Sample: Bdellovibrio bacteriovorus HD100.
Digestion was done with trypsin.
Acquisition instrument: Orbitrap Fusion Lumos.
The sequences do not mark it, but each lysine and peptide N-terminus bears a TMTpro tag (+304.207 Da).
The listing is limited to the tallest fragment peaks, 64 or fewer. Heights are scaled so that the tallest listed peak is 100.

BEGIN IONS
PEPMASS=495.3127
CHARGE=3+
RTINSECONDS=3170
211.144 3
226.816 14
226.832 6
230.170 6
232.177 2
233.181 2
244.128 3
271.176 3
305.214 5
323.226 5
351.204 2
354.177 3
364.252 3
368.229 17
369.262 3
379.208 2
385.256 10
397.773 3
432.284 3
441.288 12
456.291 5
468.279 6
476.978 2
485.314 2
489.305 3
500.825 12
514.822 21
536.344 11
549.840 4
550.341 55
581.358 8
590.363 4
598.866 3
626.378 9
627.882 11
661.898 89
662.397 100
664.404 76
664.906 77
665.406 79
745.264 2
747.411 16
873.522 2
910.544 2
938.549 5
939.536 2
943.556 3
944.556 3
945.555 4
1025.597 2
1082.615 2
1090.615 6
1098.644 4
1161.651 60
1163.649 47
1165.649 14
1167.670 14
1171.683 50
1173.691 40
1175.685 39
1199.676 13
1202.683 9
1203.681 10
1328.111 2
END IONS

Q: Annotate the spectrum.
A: 385.26: y3+, 456.29: y4+, 747.41: y7+, 369.26: b1++, 397.77: b2++, 441.29: b3++, 514.82: b4++, 550.34: b5++, 598.87: b6++, 271.18: y2-NH3+, 368.23: y3-NH3+, 432.28: b3-H2O++, 489.31: precursor-H2O+++, 305.21: cleaved tag

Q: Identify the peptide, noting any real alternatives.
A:
1) KGSFAPLR, 99%

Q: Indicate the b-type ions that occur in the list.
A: b1, b2, b3, b4, b5 and b6.

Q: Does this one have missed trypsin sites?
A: 1 missed: after K1.

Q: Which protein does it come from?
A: Uncharacterized protein TP-0789 domain-containing protein (Bd3159, Q6MIJ7), residues 156 to 163.

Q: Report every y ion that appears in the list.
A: y3, y4 and y7.